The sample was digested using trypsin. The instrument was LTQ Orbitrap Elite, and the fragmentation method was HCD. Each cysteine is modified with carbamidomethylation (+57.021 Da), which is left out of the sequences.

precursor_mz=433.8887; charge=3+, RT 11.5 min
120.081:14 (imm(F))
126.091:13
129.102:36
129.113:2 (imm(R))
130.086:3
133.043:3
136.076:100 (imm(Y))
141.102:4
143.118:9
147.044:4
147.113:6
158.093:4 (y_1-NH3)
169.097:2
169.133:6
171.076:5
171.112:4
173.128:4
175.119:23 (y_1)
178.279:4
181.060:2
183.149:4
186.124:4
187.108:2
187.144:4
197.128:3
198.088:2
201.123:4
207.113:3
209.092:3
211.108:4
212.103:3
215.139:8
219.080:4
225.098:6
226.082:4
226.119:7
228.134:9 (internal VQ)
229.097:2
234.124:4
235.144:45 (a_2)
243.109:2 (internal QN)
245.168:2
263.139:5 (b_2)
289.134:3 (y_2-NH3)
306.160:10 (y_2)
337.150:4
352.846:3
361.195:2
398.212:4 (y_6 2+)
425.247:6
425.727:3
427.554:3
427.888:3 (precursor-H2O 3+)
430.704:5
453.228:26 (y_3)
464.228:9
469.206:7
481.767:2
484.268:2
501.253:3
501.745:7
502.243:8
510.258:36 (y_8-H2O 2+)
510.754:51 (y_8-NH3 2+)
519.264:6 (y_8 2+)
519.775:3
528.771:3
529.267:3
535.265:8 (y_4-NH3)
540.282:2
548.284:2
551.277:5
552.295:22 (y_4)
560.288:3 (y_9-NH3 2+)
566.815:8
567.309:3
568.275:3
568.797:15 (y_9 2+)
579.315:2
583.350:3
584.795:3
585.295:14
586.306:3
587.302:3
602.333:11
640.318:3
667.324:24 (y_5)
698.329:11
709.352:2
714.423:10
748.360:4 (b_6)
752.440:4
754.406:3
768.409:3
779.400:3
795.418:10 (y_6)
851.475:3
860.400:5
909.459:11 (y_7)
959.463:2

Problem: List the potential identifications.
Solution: YVQNKDVFMR (confidence 99%)

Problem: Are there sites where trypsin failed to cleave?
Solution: 1; cleavage was missed after K5.

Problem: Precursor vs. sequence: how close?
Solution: The theoretical m/z is 433.8887, which gives an error of +0.1 ppm.